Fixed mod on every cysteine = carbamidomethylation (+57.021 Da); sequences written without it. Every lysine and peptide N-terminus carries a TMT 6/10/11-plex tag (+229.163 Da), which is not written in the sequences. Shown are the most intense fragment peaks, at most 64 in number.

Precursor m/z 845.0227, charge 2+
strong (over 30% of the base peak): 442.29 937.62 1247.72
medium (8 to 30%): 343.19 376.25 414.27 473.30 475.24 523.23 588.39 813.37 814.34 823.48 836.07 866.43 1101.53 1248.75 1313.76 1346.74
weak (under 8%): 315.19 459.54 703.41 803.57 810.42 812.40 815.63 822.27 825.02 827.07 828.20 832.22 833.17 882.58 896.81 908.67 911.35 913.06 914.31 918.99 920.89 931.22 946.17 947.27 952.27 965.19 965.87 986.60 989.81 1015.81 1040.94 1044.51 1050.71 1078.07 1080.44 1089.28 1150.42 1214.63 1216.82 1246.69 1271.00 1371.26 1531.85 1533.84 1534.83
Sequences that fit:
1) LVPNAVYDIVK 0.99
Mods: only the fixed ones
Formula: C74[13C]8H135N15[15N]2O20
Intensity explained: 52%
Cleavages seen: 7 of 10
Source protein: Erlin-2 (ERLIN2, O94905)
Organism: Homo sapiens
Residues the ladder does not order: P3-V6
Ion assignments:
  315.19 a1
  343.19 b1
  376.25 y1
  414.27 a2
  442.29 b2
  475.24 y2
  588.39 y3
  703.41 y4
  823.48 b6
  836.07 p-H2O^2
  866.43 y5
  986.60 b7
  1101.53 b8
  1214.63 b9
  1247.72 y9
  1248.75 y9 isotope
  1313.76 b10
  1346.74 y10

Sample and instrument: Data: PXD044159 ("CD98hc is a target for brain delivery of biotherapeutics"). The sample was taken from Homo sapiens. Proteins were cut into peptides with trypsin. For these measurements the instrument was Orbitrap Fusion and fragmentation was done by CID. Expect fragment mass errors of up to 0.5 m/z.